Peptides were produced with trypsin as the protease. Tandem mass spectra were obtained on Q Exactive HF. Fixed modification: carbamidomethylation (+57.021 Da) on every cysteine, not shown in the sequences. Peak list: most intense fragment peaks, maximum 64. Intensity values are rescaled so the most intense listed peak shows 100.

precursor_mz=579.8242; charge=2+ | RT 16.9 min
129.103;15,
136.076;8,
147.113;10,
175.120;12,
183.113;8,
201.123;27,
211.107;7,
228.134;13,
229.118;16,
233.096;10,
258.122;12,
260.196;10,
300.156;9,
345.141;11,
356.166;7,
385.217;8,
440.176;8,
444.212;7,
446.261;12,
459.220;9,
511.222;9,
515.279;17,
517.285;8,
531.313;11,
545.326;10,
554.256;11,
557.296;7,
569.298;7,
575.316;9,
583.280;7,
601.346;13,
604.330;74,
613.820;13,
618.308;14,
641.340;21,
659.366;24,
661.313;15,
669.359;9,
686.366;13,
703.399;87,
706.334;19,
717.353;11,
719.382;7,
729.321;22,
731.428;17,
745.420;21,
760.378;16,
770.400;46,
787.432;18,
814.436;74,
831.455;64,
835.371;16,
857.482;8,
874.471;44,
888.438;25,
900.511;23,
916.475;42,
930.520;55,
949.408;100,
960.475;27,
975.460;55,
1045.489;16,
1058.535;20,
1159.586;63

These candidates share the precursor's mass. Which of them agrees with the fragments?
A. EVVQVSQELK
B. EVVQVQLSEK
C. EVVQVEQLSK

Result: A, EVVQVSQELK.

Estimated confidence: 0.99
Identified fragments: [(129.103, "y1-H2O+"), (147.113, "y1+"), (201.123, "a2+"), (211.107, "b2-H2O+"), (229.118, "b2+"), (260.196, "y2+"), (345.141, "SQE internal"), (604.330, "y5+"), (686.366, "y6-NH3+"), (703.399, "y6+"), (770.400, "b7+"), (814.436, "y7-NH3+"), (831.455, "y7+"), (930.520, "y8+")]